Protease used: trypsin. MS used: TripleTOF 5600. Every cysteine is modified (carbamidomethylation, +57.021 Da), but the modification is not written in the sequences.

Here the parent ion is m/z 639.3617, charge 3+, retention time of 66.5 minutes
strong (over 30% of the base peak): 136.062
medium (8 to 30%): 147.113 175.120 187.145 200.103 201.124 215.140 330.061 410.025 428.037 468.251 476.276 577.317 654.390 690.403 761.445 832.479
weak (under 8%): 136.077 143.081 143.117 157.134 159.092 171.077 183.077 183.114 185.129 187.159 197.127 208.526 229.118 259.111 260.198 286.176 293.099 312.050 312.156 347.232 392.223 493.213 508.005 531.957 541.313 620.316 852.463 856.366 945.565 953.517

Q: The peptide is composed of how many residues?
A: 19 residues.

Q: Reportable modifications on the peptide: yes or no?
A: The answer is no.

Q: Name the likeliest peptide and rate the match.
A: AQAKAALESTLAAITESLK [0.99]

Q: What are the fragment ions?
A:
832.479 → y8
690.403 → y6
577.317 → y5
761.445 → y7
476.276 → y4
200.103 → b2
654.390 → b7
147.113 → y1
347.232 → y3
953.517 → b10-H2O
541.313 → b6
852.463 → b9-H2O
945.565 → y9
392.223 → b8++
260.198 → y2
183.077 → b2-NH3
286.176 → internal TLA

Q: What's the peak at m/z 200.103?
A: m/z 200.103 is due to b2, that is, the first 2 residues (AQ), charge 1+.

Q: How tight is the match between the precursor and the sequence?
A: The computed m/z is 639.3615; the error is therefore +0.3 ppm.

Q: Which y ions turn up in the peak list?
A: y1, y2, y3, y4, y5, y6, y7, y8 and y9.

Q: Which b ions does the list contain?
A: b2, b6, b7 and b8.